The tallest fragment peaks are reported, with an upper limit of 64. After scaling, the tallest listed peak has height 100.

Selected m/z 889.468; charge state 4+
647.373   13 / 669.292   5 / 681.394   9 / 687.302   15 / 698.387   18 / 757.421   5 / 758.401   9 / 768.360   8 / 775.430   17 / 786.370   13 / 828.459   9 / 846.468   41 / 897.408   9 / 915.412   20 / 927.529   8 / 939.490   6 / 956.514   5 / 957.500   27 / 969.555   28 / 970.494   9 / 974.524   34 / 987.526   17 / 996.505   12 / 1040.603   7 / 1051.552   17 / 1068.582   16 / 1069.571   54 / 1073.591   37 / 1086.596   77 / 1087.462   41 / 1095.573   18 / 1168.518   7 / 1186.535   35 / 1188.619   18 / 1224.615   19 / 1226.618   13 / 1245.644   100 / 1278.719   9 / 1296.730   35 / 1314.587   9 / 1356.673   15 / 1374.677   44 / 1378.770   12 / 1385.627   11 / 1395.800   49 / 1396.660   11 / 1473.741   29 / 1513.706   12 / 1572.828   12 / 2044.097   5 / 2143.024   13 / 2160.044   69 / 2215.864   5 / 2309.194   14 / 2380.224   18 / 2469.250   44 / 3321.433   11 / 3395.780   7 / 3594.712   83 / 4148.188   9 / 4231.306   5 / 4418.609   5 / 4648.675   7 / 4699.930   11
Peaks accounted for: 647.373 is y6; 775.430 is y7; 846.468 is y8; 974.524 is y9; 1073.591 is y10; 1188.619 is y11; 1245.644 is y12; 1374.677 is y13; 1473.741 is y14; 1572.828 is y15; 2160.044 is y20; 2469.250 is y23; 987.526 is b10; 1086.596 is b11; 1296.730 is b13; 1395.800 is b14; 757.421 is y7-H2O; 758.401 is y7-NH3; 828.459 is y8-H2O; 956.514 is y9-H2O; 957.500 is y9-NH3; 1356.673 is y13-H2O; 2143.024 is y20-NH3; 1226.618 is y23-NH3 2+; 698.387 is b7-NH3; 970.494 is b10-NH3; 1068.582 is b11-H2O; 1069.571 is b11-NH3; 1278.719 is b13-H2O; 1378.770 is b14-NH3; 687.302 is internal PETMEV
Proposed peptide: AGNLLFVSGQVPLVPETMEVVEGDVQAQTAQSLK
Est. probability: 0.90
Chemical formula: C156H256N40O52S
Calculated mass: 3553.8338 Da
Intensity explained: 64%
Bond coverage: 14 of 33
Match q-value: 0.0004
Protein match: Translation inhibitor endoribonuclease (CD630_25130, Q182K0)
Protein positions: 24-57
Measured neutral mass: 3553.843 Da
Residues whose order the peaks leave open: A1-Q10, P12-L13, P15-E19, T29-K34

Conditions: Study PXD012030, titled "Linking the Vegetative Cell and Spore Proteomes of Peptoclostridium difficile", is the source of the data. The sample material stems from Clostridioides difficile 630. Bead-beating lysis, reduction/alkylation, Lys-C/trypsin digestion, C18 desalting, ZIC-HILIC fractionation into 10 fractions; nanoLC C18 (120 min gradient) on Apex Ultra 7 T FT-ICR, data-dependent MS/MS; 15N metabolic labelling of vegetative cells. Protein cleavage by trypsin.